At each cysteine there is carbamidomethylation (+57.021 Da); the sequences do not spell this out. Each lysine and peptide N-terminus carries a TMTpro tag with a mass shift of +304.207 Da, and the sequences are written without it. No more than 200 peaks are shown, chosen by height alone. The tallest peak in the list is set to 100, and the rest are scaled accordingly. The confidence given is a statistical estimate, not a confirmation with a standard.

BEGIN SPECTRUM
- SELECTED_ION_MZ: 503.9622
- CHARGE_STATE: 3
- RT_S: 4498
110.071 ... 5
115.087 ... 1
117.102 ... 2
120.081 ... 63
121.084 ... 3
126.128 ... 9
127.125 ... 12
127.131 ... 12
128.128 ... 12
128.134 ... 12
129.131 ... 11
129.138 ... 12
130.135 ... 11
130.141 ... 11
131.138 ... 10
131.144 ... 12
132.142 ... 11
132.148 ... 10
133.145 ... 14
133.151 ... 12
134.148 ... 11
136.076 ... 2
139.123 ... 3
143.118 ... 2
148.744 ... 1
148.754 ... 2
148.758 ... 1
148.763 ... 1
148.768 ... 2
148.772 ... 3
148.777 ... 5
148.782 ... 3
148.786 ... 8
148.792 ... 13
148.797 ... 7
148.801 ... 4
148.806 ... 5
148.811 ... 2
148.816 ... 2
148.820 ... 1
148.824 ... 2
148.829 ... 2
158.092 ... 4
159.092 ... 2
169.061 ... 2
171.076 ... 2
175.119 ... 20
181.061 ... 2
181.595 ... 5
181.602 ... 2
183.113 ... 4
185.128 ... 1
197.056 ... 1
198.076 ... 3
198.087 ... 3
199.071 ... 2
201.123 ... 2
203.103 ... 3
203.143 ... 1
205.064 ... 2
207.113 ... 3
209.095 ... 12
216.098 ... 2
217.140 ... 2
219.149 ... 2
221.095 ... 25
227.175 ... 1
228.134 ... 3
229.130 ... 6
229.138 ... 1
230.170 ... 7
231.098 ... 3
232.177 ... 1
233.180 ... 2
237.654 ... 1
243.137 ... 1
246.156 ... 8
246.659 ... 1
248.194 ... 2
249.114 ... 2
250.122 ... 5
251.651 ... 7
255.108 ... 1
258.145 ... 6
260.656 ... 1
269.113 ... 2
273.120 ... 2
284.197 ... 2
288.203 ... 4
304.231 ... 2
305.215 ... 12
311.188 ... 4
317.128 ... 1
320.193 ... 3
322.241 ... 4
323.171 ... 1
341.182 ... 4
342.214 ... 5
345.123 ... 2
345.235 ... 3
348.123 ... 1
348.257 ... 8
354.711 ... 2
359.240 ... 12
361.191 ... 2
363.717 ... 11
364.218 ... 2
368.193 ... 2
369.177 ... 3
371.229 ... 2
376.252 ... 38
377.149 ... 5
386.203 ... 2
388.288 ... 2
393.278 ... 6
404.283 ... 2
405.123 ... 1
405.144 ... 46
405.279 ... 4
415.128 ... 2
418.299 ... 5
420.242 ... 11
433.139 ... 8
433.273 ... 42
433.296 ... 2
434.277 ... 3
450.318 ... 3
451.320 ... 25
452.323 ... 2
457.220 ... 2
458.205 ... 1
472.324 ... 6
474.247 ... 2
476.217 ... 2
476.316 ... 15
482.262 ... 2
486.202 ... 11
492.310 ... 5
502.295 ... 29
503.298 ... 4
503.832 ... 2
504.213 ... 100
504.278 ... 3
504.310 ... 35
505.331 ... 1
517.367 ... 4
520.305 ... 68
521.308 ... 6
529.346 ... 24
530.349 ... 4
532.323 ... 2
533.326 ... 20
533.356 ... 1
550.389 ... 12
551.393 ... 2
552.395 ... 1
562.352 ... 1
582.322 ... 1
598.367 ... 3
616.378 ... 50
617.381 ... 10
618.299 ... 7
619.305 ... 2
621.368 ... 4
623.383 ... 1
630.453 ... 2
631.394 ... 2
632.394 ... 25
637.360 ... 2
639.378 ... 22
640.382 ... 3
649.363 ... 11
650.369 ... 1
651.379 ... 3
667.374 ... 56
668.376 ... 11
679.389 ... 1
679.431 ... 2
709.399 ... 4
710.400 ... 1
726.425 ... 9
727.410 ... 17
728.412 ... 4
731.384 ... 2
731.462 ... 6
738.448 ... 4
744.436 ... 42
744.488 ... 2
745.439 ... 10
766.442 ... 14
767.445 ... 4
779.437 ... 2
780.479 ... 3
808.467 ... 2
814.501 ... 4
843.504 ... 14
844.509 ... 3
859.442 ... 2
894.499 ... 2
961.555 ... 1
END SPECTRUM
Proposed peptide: QSFVQSGLLAR
P(correct): 99%
Mods: only the fixed ones | Formula: C61[13C]7H113N17[15N]2O19 | Calculated monoisotopic mass: 1508.8636 Da | Error: +0.8 ppm | Matched intensity: 55% | Bond coverage: 10 of 10 | Stretches of unproven order: none
Marked peaks:
- 120.081: imm(F)
- 121.084: imm(F) 13C
- 126.128: reporter ion
- 127.125: reporter ion
- 127.131: reporter ion
- 128.128: reporter ion
- 128.134: reporter ion
- 129.131: reporter ion
- 129.138: reporter ion
- 130.135: reporter ion
- 130.141: reporter ion
- 131.138: reporter ion
- 131.144: reporter ion
- 132.142: reporter ion
- 132.148: reporter ion
- 133.145: reporter ion
- 133.151: reporter ion
- 134.148: reporter ion
- 158.092: y1-NH3+
- 175.119: y1+
- 185.128: int LA
- 198.087: int QS-H2O
- 216.098: int QS
- 227.175: int LL
- 228.134: int VQ
- 229.130: y2-NH3+
- 246.156: y2+
- 255.108: int QSG-H2O
- 258.145: int SGL
- 273.120: int QSG
- 284.197: int GLL
- 305.215: intact tag
- 342.214: y3-NH3+
- 359.240: y3+
- 363.717: y7-H2O++
- 364.218: y7-H2O++ 13C
- 371.229: int SGLL
- 386.203: int QSGL
- 405.279: a1+
- 433.273: b1+
- 434.277: b1+ 13C
- 472.324: y4+
- 492.310: a2+
- 502.295: b2-H2O+
- 503.298: b2-H2O+ 13C
- 520.305: b2+
- 521.308: b2+ 13C
- 529.346: y5+
- 530.349: y5+ 13C
- 598.367: y6-H2O+
- 616.378: y6+
- 617.381: y6+ 13C
- 639.378: a3+
- 640.382: a3+ 13C
- 649.363: b3-H2O+
- 650.369: b3-H2O+ 13C
- 667.374: b3+
- 668.376: b3+ 13C
- 726.425: y7-H2O+
- 727.410: y7-NH3+
- 728.412: y7-NH3+ 13C
- 738.448: a4+
- 744.436: y7+
- 745.439: y7+ 13C
- 766.442: b4+
- 767.445: b4+ 13C
- 843.504: y8+
- 844.509: y8+ 13C
- 894.499: b5+

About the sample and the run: Source species: Mus musculus. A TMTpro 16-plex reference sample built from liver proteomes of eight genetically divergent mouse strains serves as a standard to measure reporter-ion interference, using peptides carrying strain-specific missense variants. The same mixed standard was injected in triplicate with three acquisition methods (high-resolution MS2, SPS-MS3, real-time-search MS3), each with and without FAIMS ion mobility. Mouse liver proteins digested with trypsin, peptides labelled with TMTpro 16-plex, pooled 1:1 across channels, C18 SPE; Orbitrap Eclipse LC-MS with hrMS2, SPS-MS3 or RTS-MS3 acquisition, with or without FAIMS. Recorded for this sample: material: liver; mixed channels: liver from 8 mouse strains (129S1/SvImJ, A/J, C57BL/6J, CAST/EiJ, NOD/ShiLtJ, NZO/HlLtJ, PWK/PhJ, WSB/EiJ). The digest was prepared with trypsin. The peptide ions were fragmented by HCD; the mass spectrometer was Orbitrap Eclipse.